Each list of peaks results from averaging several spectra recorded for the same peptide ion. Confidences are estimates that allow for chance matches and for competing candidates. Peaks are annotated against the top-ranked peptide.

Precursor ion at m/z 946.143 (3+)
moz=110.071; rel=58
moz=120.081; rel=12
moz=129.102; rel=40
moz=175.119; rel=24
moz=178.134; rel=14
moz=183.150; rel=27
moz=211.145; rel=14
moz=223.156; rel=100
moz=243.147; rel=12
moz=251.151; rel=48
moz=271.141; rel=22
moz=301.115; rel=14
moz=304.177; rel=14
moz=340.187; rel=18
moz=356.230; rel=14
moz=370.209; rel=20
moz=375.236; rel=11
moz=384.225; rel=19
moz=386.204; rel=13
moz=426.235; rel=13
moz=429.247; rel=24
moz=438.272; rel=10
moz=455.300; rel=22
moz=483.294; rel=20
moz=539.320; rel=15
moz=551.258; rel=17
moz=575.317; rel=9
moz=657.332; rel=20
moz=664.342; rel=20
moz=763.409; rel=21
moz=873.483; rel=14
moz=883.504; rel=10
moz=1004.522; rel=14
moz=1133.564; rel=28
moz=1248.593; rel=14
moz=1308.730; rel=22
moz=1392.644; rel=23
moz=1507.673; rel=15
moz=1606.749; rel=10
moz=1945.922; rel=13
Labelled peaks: y1 175.119; y3 375.236; y5 575.317; y8 873.483; y9 1004.522; y10 1133.564; y11 1248.593; y13 1392.644; y14 1507.673; y15 1606.749; y18 1945.922; b2 251.151; b6 551.258; b7 664.342; b8 763.409; b3-H2O 304.177; a2 223.156; internal-PI-CO 183.150; internal-PI 211.145; internal-AGGD 301.115; internal-PIE 340.187; internal-GQLA 370.209; imm. H 110.071
Interpretation: HIAGGDLVKPIEVDGSN[+0.9840]EMGQLAESLR (prob. 0.99)
Modified residues: deamidation on N17
Calculated mass: 2835.4073 Da
Matched intensity: 64%
Cleavages seen: 15 of 26
Source protein: Methyl-accepting chemotaxis protein I (tsr, P02942)
Residues: 231-257
Taxon: Escherichia coli

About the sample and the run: Sample species: Escherichia coli. Peptides were fragmented with HCD.